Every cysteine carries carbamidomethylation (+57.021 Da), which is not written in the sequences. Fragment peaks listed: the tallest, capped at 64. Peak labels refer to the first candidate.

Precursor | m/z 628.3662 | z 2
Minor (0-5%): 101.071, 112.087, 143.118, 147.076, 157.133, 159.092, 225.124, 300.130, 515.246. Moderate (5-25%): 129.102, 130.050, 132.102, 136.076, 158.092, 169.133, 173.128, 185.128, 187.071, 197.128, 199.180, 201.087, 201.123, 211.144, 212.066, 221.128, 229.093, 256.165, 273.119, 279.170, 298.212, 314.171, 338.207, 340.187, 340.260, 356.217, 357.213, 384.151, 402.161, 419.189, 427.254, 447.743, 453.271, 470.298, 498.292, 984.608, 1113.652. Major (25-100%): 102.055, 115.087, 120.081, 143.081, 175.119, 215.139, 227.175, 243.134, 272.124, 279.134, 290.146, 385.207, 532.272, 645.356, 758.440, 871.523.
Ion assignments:
| m/z | ion |
|---|---|
| 175.119 | y1 +R |
| 290.146 | y2 +D |
| 419.189 | y3 +E |
| 532.272 | y4 +L |
| 645.356 | y5 +L |
| 758.440 | y6 +L |
| 871.523 | y7 +L |
| 984.608 | y8 +L |
| 1113.652 | y9 +E |
| 143.081 | b2 +AA |
| 272.124 | b3 +E |
| 385.207 | b4 +L |
| 498.292 | b5 +L |
| 158.092 | y1-NH3 |
| 273.119 | y2-NH3 |
| 402.161 | y3-NH3 |
| 515.246 | y4-NH3 |
| 115.087 | a2 |
| 357.213 | a4 |
| 470.298 | a5 |
| 199.180 | int. LL-CO |
| 201.087 | int. AE |
| 215.139 | int. EL-CO |
| 225.124 | int. EL-H2O |
| 227.175 | int. LL |
| 243.134 | int. EL |
| 314.171 | int. AEL |
| 338.207 | int. ELL-H2O |
| 340.260 | int. LLL |
| 356.217 | int. ELL |
| 427.254 | int. AELL |
| 102.055 | imm(E) |
| 112.087 | imm(R-NH3) |
Top hit: AAELLLLLEDR (prob. 99%)
Formula: C56H98N14O18
Precursor mass error: -0.4 ppm
Matched intensity: 74%
Precursor neutral mass: 1254.718 Da

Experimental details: This one is from Synechococcus elongatus PCC 7942 = FACHB-805. Sample details: strain: PCC 7942; material: isolated thylakoid membranes; genotype: wild type; medium: BG11; treatment: growth light (40 µmol photons m-2 s-1); time: 14 days. Cleaved with trypsin. The mass spectrometer used for acquisition was Q Exactive.